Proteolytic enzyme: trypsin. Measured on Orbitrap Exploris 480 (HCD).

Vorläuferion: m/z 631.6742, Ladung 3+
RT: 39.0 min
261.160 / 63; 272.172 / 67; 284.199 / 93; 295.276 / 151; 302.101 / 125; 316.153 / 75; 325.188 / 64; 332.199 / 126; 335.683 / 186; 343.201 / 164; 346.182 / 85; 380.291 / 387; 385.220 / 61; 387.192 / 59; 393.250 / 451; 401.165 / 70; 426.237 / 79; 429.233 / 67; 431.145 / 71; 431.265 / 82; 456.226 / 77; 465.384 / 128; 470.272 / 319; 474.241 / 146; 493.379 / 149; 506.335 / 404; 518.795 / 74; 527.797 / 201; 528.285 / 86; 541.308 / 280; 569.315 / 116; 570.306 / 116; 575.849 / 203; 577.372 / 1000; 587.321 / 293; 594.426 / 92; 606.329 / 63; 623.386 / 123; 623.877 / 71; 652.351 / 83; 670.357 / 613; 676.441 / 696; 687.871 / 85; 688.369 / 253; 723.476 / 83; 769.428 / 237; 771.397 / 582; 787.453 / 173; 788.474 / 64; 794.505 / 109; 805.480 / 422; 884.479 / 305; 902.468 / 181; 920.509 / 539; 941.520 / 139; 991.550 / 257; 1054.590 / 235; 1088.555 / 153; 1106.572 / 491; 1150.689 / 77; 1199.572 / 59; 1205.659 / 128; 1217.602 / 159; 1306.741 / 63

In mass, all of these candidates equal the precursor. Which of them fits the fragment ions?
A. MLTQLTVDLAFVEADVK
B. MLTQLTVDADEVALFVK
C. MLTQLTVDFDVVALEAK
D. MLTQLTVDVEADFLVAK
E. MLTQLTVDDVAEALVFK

Answer: B
Matched ions (b and y): 9 for A, 15 for B, 9 for C, 10 for D and 12 for E.

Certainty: 99%
Matched peaks: y5 (577.372), y6 (676.441), b6-H2O (670.357), y8 (920.509), y10 (1106.572), y3 (393.250), y7 (805.480), y4 (506.335), b5 (587.321), y9 (991.550), b6 (688.369), b7-H2O (769.428), b8 (902.468), b7 (787.453), LTQ internal (343.201), y10-H2O (1088.555), b4 (474.241), y11 (1205.659), ALF internal (332.199), DAD internal (302.101), b5-H2O (569.315), b5-NH3 (570.306), VAL internal (284.199), b3 (346.182), VALF internal (431.265), b4-H2O (456.226), TVD internal (316.153), DADE internal (431.145), VDAD internal (401.165), LTVD internal (429.233), LTQ-H2O internal (325.188), LF internal (261.160), TVDA internal (387.192), b11-H2O (1199.572)